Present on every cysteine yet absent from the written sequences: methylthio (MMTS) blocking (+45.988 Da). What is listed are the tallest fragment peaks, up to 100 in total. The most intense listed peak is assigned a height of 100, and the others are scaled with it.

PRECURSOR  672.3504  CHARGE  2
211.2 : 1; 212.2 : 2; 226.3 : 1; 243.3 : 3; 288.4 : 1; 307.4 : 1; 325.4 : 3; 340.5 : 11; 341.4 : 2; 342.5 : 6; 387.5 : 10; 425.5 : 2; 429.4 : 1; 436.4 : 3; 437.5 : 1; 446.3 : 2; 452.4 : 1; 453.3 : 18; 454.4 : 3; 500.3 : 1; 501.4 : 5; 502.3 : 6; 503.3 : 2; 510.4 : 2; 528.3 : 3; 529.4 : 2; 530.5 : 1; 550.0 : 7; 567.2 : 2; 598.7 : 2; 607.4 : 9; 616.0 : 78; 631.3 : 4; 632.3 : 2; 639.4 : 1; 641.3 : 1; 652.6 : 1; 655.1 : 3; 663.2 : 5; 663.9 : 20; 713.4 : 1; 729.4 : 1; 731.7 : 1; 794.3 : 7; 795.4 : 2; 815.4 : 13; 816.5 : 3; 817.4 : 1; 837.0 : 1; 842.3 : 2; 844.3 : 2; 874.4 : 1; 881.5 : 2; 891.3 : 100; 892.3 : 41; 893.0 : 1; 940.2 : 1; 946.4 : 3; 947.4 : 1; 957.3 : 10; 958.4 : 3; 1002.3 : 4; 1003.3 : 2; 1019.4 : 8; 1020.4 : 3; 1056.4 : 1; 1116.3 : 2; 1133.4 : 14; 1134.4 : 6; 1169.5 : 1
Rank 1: LPNQPYEDVLR 99%
Mods: none; Chemical formula: C60H94N16O19; Monoisotopic mass: 1342.6881 Da; Error: -1.4 ppm; Explained intensity: 72%; Bonds covered: 8 of 10; Protein's organism: Bemisia tabaci; Precursor neutral mass: 1342.686 Da; Order not shown by the fragments: V9-R11
Assignments: 387.5 = y3, 502.3 = y4, 631.3 = y5, 794.3 = y6, 891.3 = y7, 446.3 = y7(2+), 1019.4 = y8, 510.4 = y8(2+), 1133.4 = y9, 567.2 = y9(2+), 616.0 = y10(2+), 453.3 = b4, 842.3 = b7, 957.3 = b8, 1002.3 = y8-17, 1116.3 = y9-17, 663.2 = p-18(2+), 454.4 = b4+i, 503.3 = y4+i, 632.3 = y5+i, 795.4 = y6+i, 892.3 = y7+i, 958.4 = b8+i, 1003.3 = y8-17+i, 1020.4 = y8+i, 1134.4 = y9+i

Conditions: The sample comes from Bemisia tabaci. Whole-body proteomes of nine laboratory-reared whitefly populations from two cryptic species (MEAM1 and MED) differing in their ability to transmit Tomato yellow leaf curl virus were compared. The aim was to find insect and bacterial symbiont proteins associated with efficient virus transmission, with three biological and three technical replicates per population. The sample: material: whole adult insects; medium: cotton seedlings. Cleaved with trypsin. The mass spectrometer was LTQ Orbitrap Velos. The fragment scans are low resolution (about ±0.5 m/z).